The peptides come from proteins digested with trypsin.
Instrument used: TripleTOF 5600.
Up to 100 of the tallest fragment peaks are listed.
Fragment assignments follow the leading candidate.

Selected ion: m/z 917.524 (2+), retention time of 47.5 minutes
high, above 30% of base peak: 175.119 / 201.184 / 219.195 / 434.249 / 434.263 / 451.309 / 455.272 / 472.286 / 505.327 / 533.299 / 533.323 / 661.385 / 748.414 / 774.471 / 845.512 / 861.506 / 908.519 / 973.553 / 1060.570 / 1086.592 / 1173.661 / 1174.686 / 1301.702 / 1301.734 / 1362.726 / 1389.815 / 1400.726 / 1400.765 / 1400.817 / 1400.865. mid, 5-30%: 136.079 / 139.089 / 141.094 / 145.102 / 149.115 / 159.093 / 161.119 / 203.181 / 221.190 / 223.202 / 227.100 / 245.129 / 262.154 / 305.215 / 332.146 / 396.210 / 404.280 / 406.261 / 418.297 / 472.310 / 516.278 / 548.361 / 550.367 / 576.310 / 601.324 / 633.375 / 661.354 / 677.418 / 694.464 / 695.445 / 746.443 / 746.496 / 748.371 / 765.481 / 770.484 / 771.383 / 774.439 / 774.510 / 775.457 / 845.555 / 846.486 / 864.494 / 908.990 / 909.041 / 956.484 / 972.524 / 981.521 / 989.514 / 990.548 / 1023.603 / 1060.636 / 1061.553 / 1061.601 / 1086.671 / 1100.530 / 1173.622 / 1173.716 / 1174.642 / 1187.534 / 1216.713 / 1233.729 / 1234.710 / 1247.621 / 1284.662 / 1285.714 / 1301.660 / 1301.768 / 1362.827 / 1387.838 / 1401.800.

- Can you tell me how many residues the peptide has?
  13 residues.

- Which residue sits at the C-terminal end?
  Arginine, symbol R.

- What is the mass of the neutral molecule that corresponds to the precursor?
  It comes to 1833.033 Da, via (m/z − 1.00728) × 2.

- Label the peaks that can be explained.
  y1+ +R	175.119
y2+ +S	262.154
y4+ +PL	472.286
y5+ +E	601.324
y6+ +F	748.414
y9+ +AQI	1060.570
y10+ +L	1173.661
y11+ +Q	1301.734
y12+ +V	1400.765
b1+ +[+304.2054]-E	434.249
b2+ +V	533.323
b3+ +Q	661.385
b4+ +L	774.471
b5+ +A	845.512
b6+ +Q	973.553
b8+ +IF	1233.729
y2-NH3+	245.129
y8-NH3+	972.524
a1+	406.261
a2+	505.327
a3+	633.375
precursor-H2O++	908.519
tag ion	305.215

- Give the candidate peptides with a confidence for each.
  [+304.2054]-EVQLAQIFEPLSR (almost certain)

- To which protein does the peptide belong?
  PDS5 cohesin associated factor A (PDS5A, A0ABI7Y9Q0), residues 751 to 763.

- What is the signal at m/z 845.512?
  m/z 845.512 is b5+: the first 5 residues (EVQLA), charge 1+.

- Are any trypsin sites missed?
  Zero.

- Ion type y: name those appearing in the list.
  y1, y2, y4, y5, y6, y9, y10, y11 and y12.